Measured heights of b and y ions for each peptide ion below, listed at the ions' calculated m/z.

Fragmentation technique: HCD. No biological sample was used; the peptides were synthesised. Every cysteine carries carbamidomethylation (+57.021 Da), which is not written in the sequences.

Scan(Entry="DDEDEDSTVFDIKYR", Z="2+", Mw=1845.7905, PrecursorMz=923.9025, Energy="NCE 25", moz=[175.119, 338.182, 360.104, 466.277, 475.131, 564.806, 579.361, 604.173, 622.320, 686.841, 694.388, 719.200, 744.354, 806.232, 808.876, 841.457, 866.389, 907.280, 940.525, 1006.348, 1041.573, 1128.605, 1153.417, 1243.632, 1268.444, 1372.674, 1381.528, 1487.701, 1672.686], intensity=[23, 43, 34, 58, 41, 14, 75, 25, 12, 49, 41, 32, 34, 14, 72, 100, 44, 13, 55, 15, 39, 63, 7, 48, 9, 15, 6, 13, 5], ion=["y1", "y2", "b3", "y3", "b4", "y9 2+", "y4", "b5", "y10 2+", "y11 2+", "y5", "b6", "y12 2+", "b7", "y13 2+", "y6", "y14 2+", "b8", "y7", "b9", "y8", "y9", "b10", "y10", "b11", "y11", "b12", "y12", "b14"])

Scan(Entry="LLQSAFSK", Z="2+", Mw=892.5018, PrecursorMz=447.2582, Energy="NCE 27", moz=[147.113, 226.629, 227.175, 234.145, 270.145, 334.174, 355.234, 381.213, 390.716, 442.266, 452.250, 513.303, 539.282, 660.372, 667.341, 747.404, 780.425], intensity=[4, 1, 43, 15, 1, 8, 5, 12, 11, 1, 9, 1, 43, 1, 100, 1, 24], ion=["y1", "y4 2+", "b2", "y2", "y5 2+", "y6 2+", "b3", "y3", "y7 2+", "b4", "y4", "b5", "y5", "b6", "y6", "b7", "y7"])

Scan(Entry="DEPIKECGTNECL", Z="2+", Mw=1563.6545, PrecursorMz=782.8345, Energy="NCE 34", moz=[132.102, 245.077, 292.133, 342.130, 421.175, 455.214, 515.729, 535.218, 572.751, 583.309, 636.266, 637.272, 660.800, 712.351, 853.318, 872.382, 929.403, 1030.451, 1110.455, 1144.494, 1273.536, 1320.592], intensity=[8, 49, 100, 29, 4, 7, 11, 3, 5, 3, 1, 6, 8, 13, 3, 5, 2, 11, 13, 7, 4, 6], ion=["y1", "b2", "y2", "b3", "y3", "b4", "b9 2+", "y4", "b10 2+", "b5", "y5", "b11 2+", "y11 2+", "b6", "y7", "b7", "b8", "b9", "y9", "b10", "b11", "y11"])

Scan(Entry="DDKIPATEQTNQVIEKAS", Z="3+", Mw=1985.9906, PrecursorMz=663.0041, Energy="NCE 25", moz=[106.050, 177.087, 231.061, 274.158, 305.182, 359.156, 371.193, 387.721, 434.225, 435.714, 444.743, 472.240, 495.267, 499.743, 547.309, 550.267, 559.296, 569.293, 607.288, 640.330, 646.377, 671.318, 674.341, 720.852, 741.378, 758.386, 774.436, 777.394, 814.928, 841.915, 870.420, 878.976, 888.479, 905.963, 941.481, 989.526, 998.479, 1099.527, 1117.585, 1213.570, 1440.697], intensity=[15, 9, 4, 1, 35, 34, 2, 2, 36, 9, 6, 100, 5, 10, 56, 21, 6, 5, 6, 22, 30, 31, 3, 33, 25, 32, 15, 18, 4, 24, 30, 2, 16, 5, 17, 13, 11, 4, 5, 2, 2], ion=["y1", "y2", "b2", "y5 2+", "y3", "b3", "b7 2+", "y7 2+", "y4", "b8 2+", "y8 2+", "b4", "y9 2+", "b9 2+", "y5", "b10 2+", "y10 2+", "b5", "b11 2+", "b6", "y6", "b12 2+", "y12 2+", "b13 2+", "b7", "y14 2+", "y7", "b14 2+", "y15 2+", "b15 2+", "b8", "y16 2+", "y8", "b16 2+", "b17 2+", "y9", "b9", "b10", "y10", "b11", "b13"])

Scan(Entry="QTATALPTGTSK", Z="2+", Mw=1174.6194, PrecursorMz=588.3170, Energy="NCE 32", moz=[147.113, 230.114, 234.145, 295.661, 301.151, 335.193, 352.203, 392.214, 402.198, 473.235, 493.262, 524.288, 586.320, 590.314, 703.398, 774.436, 875.483, 946.520, 1047.568], intensity=[3, 12, 6, 2, 3, 3, 1, 7, 1, 1, 5, 1, 1, 100, 26, 20, 15, 20, 4], ion=["y1", "b2", "y2", "y6 2+", "b3", "y3", "y7 2+", "y4", "b4", "b5", "y5", "y11 2+", "b6", "y6", "y7", "y8", "y9", "y10", "y11"])

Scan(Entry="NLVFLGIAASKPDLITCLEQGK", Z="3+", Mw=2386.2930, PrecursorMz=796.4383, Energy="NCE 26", moz=[147.113, 204.134, 228.134, 327.203, 332.193, 418.203, 461.235, 474.271, 574.320, 587.355, 637.326, 644.377, 701.374, 734.350, 744.890, 757.461, 780.409, 815.927, 828.498, 835.398, 872.469, 899.535, 900.980, 948.482, 957.522, 986.567, 1031.056, 1061.566, 1080.590, 1114.662, 1137.132, 1176.593, 1273.646, 1326.742, 1401.741, 1488.773, 1559.810], intensity=[2, 3, 36, 47, 3, 3, 3, 12, 2, 7, 3, 5, 9, 4, 6, 4, 14, 34, 3, 14, 14, 1, 75, 4, 37, 3, 100, 4, 71, 1, 1, 1, 26, 1, 2, 3, 2], ion=["y1", "y2", "b2", "b3", "y3", "y7 2+", "y4", "b4", "y5", "b5", "y11 2+", "b6", "y12 2+", "y6", "y13 2+", "b7", "y14 2+", "y15 2+", "b8", "y7", "y16 2+", "b9", "y17 2+", "y8", "y18 2+", "b10", "y19 2+", "y9", "y20 2+", "b11", "y21 2+", "y10", "y11", "b13", "y12", "y13", "y14"])

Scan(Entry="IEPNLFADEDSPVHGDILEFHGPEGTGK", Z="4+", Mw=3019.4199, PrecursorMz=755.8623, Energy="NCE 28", moz=[147.113, 243.134, 362.203, 391.693, 465.227, 531.927, 597.300, 626.311, 642.833, 645.320, 664.653, 707.668, 728.857, 746.010, 769.689, 782.379, 797.386, 818.712, 856.406, 894.421, 895.447, 925.434, 926.772, 938.963, 996.477, 1118.511, 1154.030, 1227.564], intensity=[24, 38, 6, 13, 21, 19, 14, 32, 8, 35, 12, 9, 15, 40, 74, 10, 10, 83, 31, 26, 23, 15, 100, 19, 11, 15, 18, 15], ion=["y1", "b2", "y4", "y8 2+", "y9 2+", "y15 3+", "y17 3+", "y18 3+", "y12 2+", "y7", "y19 3+", "y20 3+", "y14 2+", "y21 3+", "y22 3+", "y8", "y15 2+", "y23 3+", "y24 3+", "y25 3+", "y17 2+", "b17 2+", "y26 3+", "y18 2+", "y19 2+", "y21 2+", "y22 2+", "y23 2+"])